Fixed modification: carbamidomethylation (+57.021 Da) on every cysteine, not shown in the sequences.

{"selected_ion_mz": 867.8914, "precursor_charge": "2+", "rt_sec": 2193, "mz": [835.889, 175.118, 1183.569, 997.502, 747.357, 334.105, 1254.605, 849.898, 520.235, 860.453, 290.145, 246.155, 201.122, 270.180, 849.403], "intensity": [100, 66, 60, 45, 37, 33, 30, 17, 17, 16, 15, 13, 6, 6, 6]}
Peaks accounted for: y1 = 175.118 | y2 = 290.145 | b3 = 334.105 | y4 = 520.235 | y6 = 747.357 | prec-CH4SO^2 = 835.889 | y7 = 860.453 | y8 = 997.502 | y10 = 1183.569 | y11 = 1254.605
Peptide: DAM(+15.99)FAGEHINITEDR
Confidence: 90%
Other contenders: DAMYAGEHINITEDR, 10%
The fragments do not clearly separate these candidates.
Elemental formula: C72H111N21O27S | Theoretical neutral mass: 1733.7679 Da | Explained intensity: 90% | Backbone bonds with an ion: 9 of 14 | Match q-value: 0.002 | Measured neutral mass: 1733.768 Da

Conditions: Recorded for this sample: organism: Homo sapiens; material: dental calculus (ancient). enzyme=trypsin. The mass spectrometer used for acquisition was Q Exactive HF.